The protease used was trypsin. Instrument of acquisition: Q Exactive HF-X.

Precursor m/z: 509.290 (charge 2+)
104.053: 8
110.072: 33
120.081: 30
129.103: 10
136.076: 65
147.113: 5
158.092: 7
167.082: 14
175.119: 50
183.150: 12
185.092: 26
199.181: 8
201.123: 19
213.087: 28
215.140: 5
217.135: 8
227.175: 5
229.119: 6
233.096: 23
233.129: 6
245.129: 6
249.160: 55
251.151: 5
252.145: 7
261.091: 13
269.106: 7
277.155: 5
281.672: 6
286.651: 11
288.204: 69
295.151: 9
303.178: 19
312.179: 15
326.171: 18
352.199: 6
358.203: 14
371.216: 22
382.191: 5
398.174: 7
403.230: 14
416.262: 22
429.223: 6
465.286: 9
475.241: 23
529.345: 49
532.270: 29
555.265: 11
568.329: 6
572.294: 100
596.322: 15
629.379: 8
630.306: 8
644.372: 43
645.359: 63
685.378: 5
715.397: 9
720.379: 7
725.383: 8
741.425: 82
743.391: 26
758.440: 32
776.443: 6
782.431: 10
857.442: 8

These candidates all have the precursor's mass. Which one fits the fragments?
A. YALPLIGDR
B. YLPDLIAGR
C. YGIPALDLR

YLPDLIAGR, listed as B.

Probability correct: 0.99
Fragment annotation:
175.119 y1 +R
303.178 y3 +AG
416.262 y4 +I
529.345 y5 +L
644.372 y6 +D
741.425 y7 +P
371.216 y7++
277.155 b2 +YL
715.397 b6
158.092 y1-NH3
249.160 a2
326.171 internal LPD
136.076 imm. Y